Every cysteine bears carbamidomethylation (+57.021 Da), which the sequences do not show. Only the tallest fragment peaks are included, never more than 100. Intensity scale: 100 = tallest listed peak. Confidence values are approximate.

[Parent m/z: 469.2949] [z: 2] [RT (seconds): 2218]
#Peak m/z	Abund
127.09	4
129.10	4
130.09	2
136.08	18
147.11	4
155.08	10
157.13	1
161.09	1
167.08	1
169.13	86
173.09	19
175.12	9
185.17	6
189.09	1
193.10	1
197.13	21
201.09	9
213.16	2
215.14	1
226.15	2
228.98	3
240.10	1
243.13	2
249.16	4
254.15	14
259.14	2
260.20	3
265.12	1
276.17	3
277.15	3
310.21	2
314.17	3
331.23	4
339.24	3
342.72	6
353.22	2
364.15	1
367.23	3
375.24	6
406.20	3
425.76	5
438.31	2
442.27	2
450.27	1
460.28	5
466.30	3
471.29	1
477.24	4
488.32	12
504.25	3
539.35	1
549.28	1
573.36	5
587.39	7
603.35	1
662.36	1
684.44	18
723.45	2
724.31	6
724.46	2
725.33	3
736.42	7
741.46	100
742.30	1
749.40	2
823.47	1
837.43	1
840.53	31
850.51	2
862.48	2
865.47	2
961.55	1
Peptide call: PVGPVIVTR, probability 99%
Mods: none
Molecular formula: C43H76N12O11
Monoisotopic mass: 936.5757 Da
Bonds covered: 8 of 8
Observed mass: 936.575 Da
Marked peaks: 175.12 y1; 276.17 y2; 375.24 y3; 488.32 y4; 587.39 y5; 684.44 y6; 342.72 y6++; 741.46 y7; 840.53 y8; 197.13 b2; 254.15 b3; 450.27 b5; 259.14 y2-NH3; 471.29 y4-NH3; 723.45 y7-H2O; 169.13 a2; 226.15 a3; 127.09 int GP-CO; 155.08 int GP; 185.17 int VI-CO; 213.16 int VI; 310.21 int PVI; 353.22 int VGPV; 367.23 int GPVI

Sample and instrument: Conditions of this sample: organism: Metallosphaera javensis; material: whole cells; treatment: none (host monoculture). Proteolytic enzyme: trypsin. The measurements used Orbitrap Exploris 480 as the mass spectrometer and HCD for fragmentation.